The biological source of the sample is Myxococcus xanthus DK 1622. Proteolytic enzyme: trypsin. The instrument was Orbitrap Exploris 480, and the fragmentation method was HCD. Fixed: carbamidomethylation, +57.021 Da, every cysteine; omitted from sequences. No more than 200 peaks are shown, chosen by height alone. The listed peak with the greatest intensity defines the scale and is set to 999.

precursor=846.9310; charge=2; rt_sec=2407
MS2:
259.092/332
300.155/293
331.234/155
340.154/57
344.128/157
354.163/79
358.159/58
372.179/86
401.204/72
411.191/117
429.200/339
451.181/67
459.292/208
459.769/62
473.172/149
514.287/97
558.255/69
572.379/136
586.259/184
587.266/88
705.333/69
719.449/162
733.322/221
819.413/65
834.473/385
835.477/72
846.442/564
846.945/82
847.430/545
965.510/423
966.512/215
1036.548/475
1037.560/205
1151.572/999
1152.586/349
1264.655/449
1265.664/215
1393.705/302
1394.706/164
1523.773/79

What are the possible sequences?
1. GLEELDAMDFLQLAK (0.99)

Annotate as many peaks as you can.
259.092 -> internal EE | 300.155 -> b3+ | 331.234 -> y3+ | 354.163 -> internal LEE-H2O | 358.159 -> internal ELD | 372.179 -> internal LEE | 401.204 -> a4+ | 411.191 -> b4-H2O+ | 429.200 -> b4+ | 459.292 -> y4+ | 572.379 -> y5+ | 719.449 -> y6+ | 834.473 -> y7+ | 835.477 -> y7+ M+1 | 965.510 -> y8+ | 966.512 -> y8+ M+1 | 1036.548 -> y9+ | 1037.560 -> y9+ M+1 | 1151.572 -> y10+ | 1264.655 -> y11+ | 1265.664 -> y11+ M+1 | 1393.705 -> y12+ | 1394.706 -> y12+ M+1

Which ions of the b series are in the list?
b3 and b4.